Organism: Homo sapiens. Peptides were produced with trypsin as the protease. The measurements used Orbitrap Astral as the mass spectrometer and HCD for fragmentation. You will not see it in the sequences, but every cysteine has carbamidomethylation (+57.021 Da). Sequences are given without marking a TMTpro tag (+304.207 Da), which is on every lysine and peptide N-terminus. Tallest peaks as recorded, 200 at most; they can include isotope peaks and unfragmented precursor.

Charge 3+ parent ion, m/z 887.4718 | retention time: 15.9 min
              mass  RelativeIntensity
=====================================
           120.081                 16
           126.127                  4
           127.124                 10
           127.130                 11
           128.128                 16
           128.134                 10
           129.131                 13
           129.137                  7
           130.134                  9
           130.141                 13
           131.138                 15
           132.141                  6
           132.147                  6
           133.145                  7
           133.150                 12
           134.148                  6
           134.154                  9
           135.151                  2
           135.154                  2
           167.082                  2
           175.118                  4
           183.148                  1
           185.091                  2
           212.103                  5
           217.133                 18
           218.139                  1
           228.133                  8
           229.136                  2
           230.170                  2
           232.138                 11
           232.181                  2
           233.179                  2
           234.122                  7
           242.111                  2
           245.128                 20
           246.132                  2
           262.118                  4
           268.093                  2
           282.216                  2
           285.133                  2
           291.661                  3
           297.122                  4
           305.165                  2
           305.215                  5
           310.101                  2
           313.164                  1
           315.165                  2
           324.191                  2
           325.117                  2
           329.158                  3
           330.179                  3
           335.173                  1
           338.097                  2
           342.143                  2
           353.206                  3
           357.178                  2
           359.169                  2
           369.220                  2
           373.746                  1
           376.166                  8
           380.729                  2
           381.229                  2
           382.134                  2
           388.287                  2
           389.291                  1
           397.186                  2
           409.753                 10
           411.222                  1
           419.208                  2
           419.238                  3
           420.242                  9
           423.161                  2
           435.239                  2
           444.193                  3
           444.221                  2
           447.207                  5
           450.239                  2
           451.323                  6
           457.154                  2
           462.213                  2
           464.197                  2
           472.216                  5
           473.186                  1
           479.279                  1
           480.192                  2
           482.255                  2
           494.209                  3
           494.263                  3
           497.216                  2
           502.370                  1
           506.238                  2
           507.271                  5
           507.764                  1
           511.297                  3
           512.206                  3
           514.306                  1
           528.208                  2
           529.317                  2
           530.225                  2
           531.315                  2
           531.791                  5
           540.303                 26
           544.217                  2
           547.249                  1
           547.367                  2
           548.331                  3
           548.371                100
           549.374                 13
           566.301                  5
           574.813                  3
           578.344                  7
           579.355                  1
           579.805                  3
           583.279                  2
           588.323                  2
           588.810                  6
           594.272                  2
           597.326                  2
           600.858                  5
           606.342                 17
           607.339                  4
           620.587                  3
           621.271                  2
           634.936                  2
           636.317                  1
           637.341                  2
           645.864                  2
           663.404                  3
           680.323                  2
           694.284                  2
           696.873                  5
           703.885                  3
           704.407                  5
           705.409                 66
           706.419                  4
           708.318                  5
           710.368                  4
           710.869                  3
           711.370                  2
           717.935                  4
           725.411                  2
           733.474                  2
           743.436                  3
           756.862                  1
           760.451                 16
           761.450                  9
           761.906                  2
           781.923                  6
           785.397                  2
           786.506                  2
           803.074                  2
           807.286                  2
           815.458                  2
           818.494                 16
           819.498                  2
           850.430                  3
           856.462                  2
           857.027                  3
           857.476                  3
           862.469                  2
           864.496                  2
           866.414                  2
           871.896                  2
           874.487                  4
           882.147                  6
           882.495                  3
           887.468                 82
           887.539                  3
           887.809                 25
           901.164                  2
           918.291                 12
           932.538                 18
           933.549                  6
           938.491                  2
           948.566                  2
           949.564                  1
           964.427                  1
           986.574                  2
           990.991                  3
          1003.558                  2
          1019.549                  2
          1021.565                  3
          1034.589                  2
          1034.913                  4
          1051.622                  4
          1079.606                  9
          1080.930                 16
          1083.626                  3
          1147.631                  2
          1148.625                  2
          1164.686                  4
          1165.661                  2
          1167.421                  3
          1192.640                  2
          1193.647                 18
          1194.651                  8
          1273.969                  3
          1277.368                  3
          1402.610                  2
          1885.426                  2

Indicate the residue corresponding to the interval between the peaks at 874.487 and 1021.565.
The two peaks differ by 147.078; this matches phenylalanine (F), residue mass 147.068.

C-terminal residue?
Lysine, symbol K.

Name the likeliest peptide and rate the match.
DSVVLNFNPFMAFNPDPK - 99%

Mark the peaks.
Imm-F = 120.081, reporter = 126.127, reporter = 127.124, reporter = 127.130, reporter = 128.128, reporter = 128.134, reporter = 129.131, reporter = 129.137, reporter = 130.134, reporter = 130.141, reporter = 131.138, reporter = 132.141, reporter = 132.147, reporter = 133.145, reporter = 133.150, reporter = 134.148, reporter = 134.154, reporter = 135.151, reporter = 135.154, internal-NP = 212.103, internal-PF-CO = 217.133, internal-PF-CO isotope = 218.139, internal-LN = 228.133, internal-LN isotope = 229.136, internal-NF-CO = 234.122, internal-PF = 245.128, internal-PF isotope = 246.132, internal-NF = 262.118, whole tag = 305.215, internal-FNP = 359.169, internal-PFM = 376.166, y4 2+ = 380.729, b1 = 420.242, internal-PFMA = 447.207, y1 = 451.323, internal-MAFN = 464.197, a2 = 479.279, internal-FNPF = 506.238, b2 = 507.271, y2 = 548.371, y2 isotope = 549.374, a3 = 578.344, b3-H2O = 588.323, internal-PFMAF = 594.272, b3 = 606.342, y3 = 663.404, b4 = 705.409, internal-PFMAFN = 708.318, y4-NH3 = 743.436, y4 = 760.451, y4 isotope = 761.450, b5 = 818.494, b5 isotope = 819.498, y5-NH3 = 857.476, y5 = 874.487, precursor 3+ = 887.468, precursor 3+ isotope = 887.809, b6 = 932.538, b6 isotope = 933.549, y6-H2O = 1003.558, y6 = 1021.565, b7 = 1079.606, a8 = 1165.661, b8 = 1193.647, b8 isotope = 1194.651

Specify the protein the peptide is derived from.
Carnitine O-palmitoyltransferase 2, mitochondrial (CPT2, P23786), residues 125 to 142.

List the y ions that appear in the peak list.
y1, y2, y3, y4, y5 and y6.

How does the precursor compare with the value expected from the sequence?
Calc. m/z 887.4728, error -1.1 ppm.